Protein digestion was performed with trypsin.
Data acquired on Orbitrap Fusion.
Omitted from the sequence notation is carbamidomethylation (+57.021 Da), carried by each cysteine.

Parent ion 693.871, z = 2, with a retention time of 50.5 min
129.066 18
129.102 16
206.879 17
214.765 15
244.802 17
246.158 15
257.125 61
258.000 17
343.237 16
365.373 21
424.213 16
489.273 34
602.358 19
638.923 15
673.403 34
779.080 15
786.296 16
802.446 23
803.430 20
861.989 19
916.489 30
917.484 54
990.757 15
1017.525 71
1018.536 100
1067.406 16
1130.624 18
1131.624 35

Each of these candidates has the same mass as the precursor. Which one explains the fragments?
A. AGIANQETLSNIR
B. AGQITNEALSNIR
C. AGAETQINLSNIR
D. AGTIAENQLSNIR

B

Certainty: 99%
Fragment ions: 489.273 = y4, 602.358 = y5, 673.403 = y6, 802.446 = y7, 916.489 = y8, 1017.525 = y9, 1130.624 = y10, 129.066 = b2, 257.125 = b3